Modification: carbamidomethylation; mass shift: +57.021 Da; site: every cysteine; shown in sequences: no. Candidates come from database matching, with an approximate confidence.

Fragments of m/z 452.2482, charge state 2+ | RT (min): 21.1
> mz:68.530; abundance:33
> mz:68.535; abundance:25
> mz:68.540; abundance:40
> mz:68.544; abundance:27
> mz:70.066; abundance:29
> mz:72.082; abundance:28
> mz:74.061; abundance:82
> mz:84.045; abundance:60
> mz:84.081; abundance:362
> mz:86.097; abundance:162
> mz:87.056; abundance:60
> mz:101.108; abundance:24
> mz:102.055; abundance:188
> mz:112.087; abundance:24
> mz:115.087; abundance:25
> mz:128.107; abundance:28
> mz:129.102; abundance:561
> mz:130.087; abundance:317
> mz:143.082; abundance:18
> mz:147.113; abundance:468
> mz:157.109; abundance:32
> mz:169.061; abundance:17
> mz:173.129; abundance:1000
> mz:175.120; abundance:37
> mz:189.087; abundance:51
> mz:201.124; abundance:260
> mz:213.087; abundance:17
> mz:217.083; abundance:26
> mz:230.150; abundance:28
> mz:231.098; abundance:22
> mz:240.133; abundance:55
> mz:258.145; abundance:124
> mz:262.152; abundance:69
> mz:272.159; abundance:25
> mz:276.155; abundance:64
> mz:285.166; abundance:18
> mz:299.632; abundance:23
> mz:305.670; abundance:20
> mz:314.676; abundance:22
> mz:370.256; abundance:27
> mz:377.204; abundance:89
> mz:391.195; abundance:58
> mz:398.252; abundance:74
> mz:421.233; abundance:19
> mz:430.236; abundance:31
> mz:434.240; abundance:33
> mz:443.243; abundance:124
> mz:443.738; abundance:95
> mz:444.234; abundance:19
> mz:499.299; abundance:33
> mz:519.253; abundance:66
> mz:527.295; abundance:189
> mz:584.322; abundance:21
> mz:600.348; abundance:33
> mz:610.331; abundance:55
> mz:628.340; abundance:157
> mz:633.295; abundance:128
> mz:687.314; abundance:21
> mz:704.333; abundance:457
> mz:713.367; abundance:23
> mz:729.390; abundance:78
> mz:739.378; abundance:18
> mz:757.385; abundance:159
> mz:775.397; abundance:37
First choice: RQLETEK
Reliability: very strong, 99%
Alternative assignments: none in contention
Modifications: none
Elemental formula: C37H66N12O14
Theoretical neutral mass: 902.4821 Da
Share of listed intensity explained: 56%
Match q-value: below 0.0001
Species: Staphylococcus aureus
Fragment annotation: 74.061 (immonium T) | 84.045 (immonium E-18) | 84.081 (immonium K-17) | 86.097 (immonium L/I) | 101.108 (immonium K) | 102.055 (immonium E) | 112.087 (immonium R-17) | 129.102 (y1-18) | 130.087 (y1-17) | 147.113 (y1) | 258.145 (y2-18) | 276.155 (y2) | 285.166 (b2) | 305.670 (b5-18^2) | 314.676 (b5^2) | 370.256 (a3) | 377.204 (y3) | 398.252 (b3) | 443.243 (parent-18^2) | 443.738 (parent-17^2) | 499.299 (a4) | 527.295 (b4) | 600.348 (a5) | 610.331 (b5-18) | 628.340 (b5) | 729.390 (a6) | 739.378 (b6-18) | 757.385 (b6)
Probable second peptide in the scan: SIANQESR, charge 2, m/z 452.73; its peaks: 175.120 (y1) | 201.124 (b2) | 262.152 (y2) | 272.159 (b3) | 391.195 (y3) | 519.253 (y4) | 633.295 (y5) | 704.333 (y6)

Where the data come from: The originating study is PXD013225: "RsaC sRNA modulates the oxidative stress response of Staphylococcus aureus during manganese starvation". In terms of species, the sample is from Staphylococcus aureus. The sample: material: cytoplasmic proteins; method: label-free nanoLC-MS/MS. The digest was prepared with trypsin.